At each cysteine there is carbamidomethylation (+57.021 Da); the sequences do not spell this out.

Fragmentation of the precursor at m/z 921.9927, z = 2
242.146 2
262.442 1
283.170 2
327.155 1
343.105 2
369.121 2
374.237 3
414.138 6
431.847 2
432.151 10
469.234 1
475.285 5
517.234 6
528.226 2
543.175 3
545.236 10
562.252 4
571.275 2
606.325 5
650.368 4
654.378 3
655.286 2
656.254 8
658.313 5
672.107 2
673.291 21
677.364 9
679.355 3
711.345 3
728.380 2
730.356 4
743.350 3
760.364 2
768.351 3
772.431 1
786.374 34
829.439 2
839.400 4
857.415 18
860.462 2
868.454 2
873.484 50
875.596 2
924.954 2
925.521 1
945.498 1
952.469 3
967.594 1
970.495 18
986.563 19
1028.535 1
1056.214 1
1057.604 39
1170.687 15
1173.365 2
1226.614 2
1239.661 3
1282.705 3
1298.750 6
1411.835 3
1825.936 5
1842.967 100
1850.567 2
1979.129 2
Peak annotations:
mz,ion
374.237,y3 +NLK
475.285,y4 +T
606.325,y5 +M
677.364,y6 +A
873.484,y8 +PV
986.563,y9 +L
1057.604,y10 +A
1170.687,y11 +I
1298.750,y12 +Q
1411.835,y13 +L
829.439,y15++ +MD
432.151,b5
545.236,b6 +L
673.291,b7 +Q
786.374,b8 +I
857.415,b9 +A
970.495,b10 +L
414.138,b5-H2O
655.286,b7-H2O
839.400,b9-H2O
1842.967,precursor
Potential peptides:
#1 GGAMDLQIALPVAMTNLK (prob. 99%)
Chemical formula: C80H139N21O24S2; Share of listed intensity explained: 77%; Bonds covered: 11 of 17; Precursor neutral mass: 1841.971 Da

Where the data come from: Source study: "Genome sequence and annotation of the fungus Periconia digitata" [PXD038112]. The material is from Periconia digitata. The digestion used trypsin. Data were collected on timsTOF Pro.